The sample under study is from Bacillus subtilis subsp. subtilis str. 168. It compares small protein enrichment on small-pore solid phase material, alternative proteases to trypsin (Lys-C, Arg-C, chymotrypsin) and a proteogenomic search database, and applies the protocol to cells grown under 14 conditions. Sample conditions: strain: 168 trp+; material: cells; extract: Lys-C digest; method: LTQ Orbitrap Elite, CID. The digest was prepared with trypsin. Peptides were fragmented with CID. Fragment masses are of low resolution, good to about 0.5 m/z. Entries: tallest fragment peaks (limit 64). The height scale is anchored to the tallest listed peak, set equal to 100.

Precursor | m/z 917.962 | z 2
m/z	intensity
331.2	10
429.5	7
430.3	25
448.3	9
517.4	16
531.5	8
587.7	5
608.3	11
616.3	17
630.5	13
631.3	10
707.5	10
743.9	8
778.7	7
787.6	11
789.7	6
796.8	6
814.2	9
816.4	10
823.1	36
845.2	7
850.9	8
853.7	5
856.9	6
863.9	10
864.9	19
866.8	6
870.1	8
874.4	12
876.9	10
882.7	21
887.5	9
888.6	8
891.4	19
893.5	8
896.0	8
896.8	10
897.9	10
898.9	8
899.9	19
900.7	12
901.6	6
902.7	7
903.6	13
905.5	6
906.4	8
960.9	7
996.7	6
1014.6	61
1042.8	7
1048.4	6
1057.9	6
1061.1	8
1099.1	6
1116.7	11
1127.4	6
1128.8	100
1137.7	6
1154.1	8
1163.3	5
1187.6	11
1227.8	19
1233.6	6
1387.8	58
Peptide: [+43.0058]-FASVC[+57.0215]VNPTWVELAAK [80%]
Measured neutral mass: 1833.909 Da
Peak annotations:
mz,ion
331.2,b(3)-H2O
430.3,b(4)-H2O
448.3,b(4)
531.5,y(5)
608.3,b(5)
630.5,y(6)
707.5,b(6)
743.9,y(13)++
787.6,y(14)++
816.4,y(7)
823.1,y(15)++
996.7,y(9)-H2O
1014.6,y(9)
1128.8,y(10)
1187.6,b(10)-H2O
1227.8,y(11)
1387.8,y(12)